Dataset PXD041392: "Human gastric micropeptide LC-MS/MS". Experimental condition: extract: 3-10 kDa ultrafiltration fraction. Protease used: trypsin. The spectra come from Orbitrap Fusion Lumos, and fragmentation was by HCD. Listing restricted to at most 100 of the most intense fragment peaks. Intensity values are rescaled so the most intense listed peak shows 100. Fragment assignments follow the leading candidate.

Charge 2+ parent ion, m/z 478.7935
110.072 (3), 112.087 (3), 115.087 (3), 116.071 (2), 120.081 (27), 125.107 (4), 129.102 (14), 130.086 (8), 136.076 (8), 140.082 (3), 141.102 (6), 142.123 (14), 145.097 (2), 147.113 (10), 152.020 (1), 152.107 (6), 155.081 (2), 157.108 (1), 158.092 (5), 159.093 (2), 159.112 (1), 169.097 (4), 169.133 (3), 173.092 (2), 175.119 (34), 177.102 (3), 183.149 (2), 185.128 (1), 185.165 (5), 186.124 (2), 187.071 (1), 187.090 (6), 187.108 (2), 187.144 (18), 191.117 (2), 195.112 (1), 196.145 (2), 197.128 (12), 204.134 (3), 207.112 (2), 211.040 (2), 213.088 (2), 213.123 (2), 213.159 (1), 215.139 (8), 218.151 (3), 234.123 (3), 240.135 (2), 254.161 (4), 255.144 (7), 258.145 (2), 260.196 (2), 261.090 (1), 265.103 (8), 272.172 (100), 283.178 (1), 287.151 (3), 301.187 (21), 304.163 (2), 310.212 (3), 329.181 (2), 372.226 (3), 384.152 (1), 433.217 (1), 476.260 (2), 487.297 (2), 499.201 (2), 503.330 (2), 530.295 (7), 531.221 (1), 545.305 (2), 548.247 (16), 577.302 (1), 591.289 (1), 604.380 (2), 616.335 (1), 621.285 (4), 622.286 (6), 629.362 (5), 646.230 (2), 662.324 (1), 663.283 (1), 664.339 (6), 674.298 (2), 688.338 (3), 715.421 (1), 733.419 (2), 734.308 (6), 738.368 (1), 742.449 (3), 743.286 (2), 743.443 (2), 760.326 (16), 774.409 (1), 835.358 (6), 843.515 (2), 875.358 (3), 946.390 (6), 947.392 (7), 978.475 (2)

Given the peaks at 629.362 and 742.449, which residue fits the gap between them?
The step is 113.087; leucine or isoleucine (L/I) has residue mass 113.084 and matches it.

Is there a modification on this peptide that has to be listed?
No, nothing to report.

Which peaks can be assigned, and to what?
y1-H2O at 129.10; y1-NH3 at 130.09; y1 at 147.11; y2-H2O at 186.12; y2-NH3 at 187.11; a2 at 187.14; b2-H2O at 197.13; y2 at 204.13; b2 at 215.14; y3-H2O at 283.18; y3 at 301.19; b3-H2O at 310.21; y4 at 372.23; y6 at 530.30; y7 at 629.36; y8 at 742.45

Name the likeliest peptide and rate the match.
ITLVSAAPGK
Chance of being right: 0.99

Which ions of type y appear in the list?
y1, y2, y3, y4, y6, y7 and y8.

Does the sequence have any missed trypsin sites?
Zero missed sites.

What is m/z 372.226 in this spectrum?
For m/z 372.226, the assignment is y4: the last 4 residues (APGK), charge 1+.